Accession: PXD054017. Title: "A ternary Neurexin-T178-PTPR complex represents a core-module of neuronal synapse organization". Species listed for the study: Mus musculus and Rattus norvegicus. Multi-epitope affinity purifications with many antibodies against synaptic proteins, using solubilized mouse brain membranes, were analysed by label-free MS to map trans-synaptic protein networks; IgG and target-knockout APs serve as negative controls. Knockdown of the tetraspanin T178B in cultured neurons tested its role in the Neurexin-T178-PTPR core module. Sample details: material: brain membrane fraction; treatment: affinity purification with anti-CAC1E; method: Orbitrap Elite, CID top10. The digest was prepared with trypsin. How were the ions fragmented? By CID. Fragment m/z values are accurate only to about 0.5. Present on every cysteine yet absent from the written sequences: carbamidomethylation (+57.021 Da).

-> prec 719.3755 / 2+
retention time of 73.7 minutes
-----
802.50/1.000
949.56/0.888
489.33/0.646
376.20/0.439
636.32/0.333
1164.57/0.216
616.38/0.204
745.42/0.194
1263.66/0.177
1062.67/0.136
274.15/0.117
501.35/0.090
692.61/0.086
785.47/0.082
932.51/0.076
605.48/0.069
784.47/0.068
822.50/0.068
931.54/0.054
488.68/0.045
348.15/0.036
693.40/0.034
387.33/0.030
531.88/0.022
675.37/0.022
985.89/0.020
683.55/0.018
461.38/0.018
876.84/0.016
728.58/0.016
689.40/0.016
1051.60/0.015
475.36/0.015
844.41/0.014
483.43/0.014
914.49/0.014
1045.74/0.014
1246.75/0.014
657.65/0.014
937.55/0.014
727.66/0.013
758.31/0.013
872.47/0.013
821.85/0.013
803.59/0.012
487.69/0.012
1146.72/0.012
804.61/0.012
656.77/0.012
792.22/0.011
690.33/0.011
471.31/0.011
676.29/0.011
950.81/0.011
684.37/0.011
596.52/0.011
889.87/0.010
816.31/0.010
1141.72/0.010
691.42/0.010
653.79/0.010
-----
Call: (fo)-SLFIFGEDNIVR
Certainty: very likely, 90%
Runners-up: none
Modified residues: formylation on the N-terminus | Formula: C66H100N16O20 | Calculated mass: 1436.7300 Da | Error: +4.5 ppm | Bond coverage: 10 of 11 | Order not shown by the fragments: S1-L2
Annotation: 274.15 [y2], 348.15 [a3], 376.20 [b3], 387.33 [y3], 489.33 [b4], 501.35 [y4], 531.88 [y9(2+)], 605.48 [y10(2+)], 616.38 [y5], 636.32 [b5], 675.37 [b6-H2O], 676.29 [b6-H2O M+1], 693.40 [b6], 745.42 [y6], 784.47 [y7-H2O], 785.47 [y7-NH3], 802.50 [y7], 803.59 [y7 M+1], 822.50 [b7], 931.54 [y8-H2O], 932.51 [y8-NH3], 949.56 [y8], 1062.67 [y9], 1164.57 [b10], 1263.66 [b11]